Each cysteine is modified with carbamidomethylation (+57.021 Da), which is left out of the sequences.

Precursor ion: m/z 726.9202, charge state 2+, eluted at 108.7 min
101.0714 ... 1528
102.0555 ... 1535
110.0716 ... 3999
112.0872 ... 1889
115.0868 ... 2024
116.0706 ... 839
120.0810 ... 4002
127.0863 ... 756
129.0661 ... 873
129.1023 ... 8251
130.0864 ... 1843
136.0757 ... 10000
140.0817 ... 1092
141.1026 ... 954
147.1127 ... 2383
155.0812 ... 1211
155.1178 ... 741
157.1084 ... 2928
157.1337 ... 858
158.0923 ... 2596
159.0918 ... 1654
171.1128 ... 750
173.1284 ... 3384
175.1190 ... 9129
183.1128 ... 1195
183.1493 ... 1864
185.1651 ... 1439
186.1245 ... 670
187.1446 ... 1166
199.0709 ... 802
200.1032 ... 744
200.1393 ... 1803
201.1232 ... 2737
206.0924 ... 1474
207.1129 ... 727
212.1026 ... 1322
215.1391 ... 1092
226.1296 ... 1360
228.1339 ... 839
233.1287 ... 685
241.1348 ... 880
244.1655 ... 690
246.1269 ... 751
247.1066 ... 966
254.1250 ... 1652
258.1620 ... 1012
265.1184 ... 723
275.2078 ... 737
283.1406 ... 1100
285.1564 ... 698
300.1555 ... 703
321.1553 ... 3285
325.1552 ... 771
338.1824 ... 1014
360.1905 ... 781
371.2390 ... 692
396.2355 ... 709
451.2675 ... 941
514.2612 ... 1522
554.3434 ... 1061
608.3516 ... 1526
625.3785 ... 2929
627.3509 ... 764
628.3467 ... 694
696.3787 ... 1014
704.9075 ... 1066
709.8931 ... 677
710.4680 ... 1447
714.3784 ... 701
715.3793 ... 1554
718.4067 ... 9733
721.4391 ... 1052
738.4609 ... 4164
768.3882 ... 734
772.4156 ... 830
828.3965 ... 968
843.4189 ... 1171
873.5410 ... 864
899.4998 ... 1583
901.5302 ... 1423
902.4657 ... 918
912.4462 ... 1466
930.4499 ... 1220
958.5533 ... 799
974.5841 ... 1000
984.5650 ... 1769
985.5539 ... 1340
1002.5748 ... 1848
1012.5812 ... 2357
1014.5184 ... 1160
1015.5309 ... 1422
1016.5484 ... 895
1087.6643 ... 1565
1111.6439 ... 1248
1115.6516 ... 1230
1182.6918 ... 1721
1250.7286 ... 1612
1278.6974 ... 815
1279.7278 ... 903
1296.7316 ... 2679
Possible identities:
#1 RNAVLAIYTIYR (confidence 99%)
Theoretical neutral mass: 1451.8249 Da; Share of listed intensity explained: 49%; Backbone bonds with an ion: 11 of 11; Protein: Coatomer subunit beta (COPB1, P53618); Protein positions: 153-164; Neutral mass: 1451.826 Da; Residues whose order the peaks leave open: none
Fragment matches:
R-NH3 immonium	112.09
Y immonium	136.08
y1-H2O	157.11
y1-NH3	158.09
internal-AV	171.11
y1	175.12
internal-TI-CO	187.14
internal-TI	215.14
internal-YT-H2O	247.11
b2-NH3	254.13
internal-YT	265.12
internal-NAV	285.16
y2-NH3	321.16
y2	338.18
y3	451.27
b5	554.34
b6-NH3	608.35
b6	625.38
a7	710.47
y5	715.38
precursor-NH3 2+	718.41
b7-NH3	721.44
b7	738.46
y7	899.50
b8	901.53
a9	974.58
b9-H2O	984.57
b9-NH3	985.55
b9	1002.57
y8	1012.58
a10	1087.66
y9	1111.64
b10	1115.65
y10	1182.69
y11	1296.73

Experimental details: The analysed material came from Homo sapiens. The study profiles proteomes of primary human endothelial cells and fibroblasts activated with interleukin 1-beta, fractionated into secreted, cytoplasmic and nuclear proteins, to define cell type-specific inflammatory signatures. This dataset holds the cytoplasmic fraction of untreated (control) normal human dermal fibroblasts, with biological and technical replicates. Sample details: material: primary fibroblasts; treatment: untreated control; extract: cytoplasmic fraction; method: LC-MS/MS data-dependent, Q Exactive, label-free. Peptides were produced with trypsin as the protease. Fragmentation was done with HCD.